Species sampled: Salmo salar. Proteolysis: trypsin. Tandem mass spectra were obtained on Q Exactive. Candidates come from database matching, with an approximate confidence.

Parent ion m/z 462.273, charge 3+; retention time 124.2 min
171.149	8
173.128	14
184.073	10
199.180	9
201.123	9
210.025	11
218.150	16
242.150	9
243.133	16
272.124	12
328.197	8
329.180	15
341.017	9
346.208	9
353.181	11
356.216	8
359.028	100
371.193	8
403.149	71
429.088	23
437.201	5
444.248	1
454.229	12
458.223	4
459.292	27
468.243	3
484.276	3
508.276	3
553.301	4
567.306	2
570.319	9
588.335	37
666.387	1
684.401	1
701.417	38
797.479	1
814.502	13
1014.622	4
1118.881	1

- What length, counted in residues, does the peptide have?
  Number of residues: 13.

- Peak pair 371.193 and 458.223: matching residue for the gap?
  The peaks are 87.030 apart, matching serine (S) with residue mass 87.032.

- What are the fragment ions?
  201.123 [y2-NH3]; 218.150 [y2]; 242.150 [int(LQ)]; 243.133 [int(LE)]; 272.124 [b3]; 328.197 [y3-H2O]; 329.180 [y3-NH3]; 346.208 [y3]; 353.181 [b4-H2O]; 356.216 [int(LLE)]; 371.193 [b4]; 458.223 [b5]; 459.292 [y4]; 484.276 [int(LELQ)]; 553.301 [b6-H2O]; 570.319 [y5-H2O]; 588.335 [y5]; 666.387 [b7-H2O]; 701.417 [y6]; 797.479 [b8]; 814.502 [y7]; 1014.622 [y9]

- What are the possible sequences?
  GDVVSILLELQAK, confident

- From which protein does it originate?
  Serotransferrin-1 (tf1, P80426), residues 601 to 613; the same sequence is also encoded elsewhere (other genes: 4).

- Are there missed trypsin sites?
  Zero missed sites.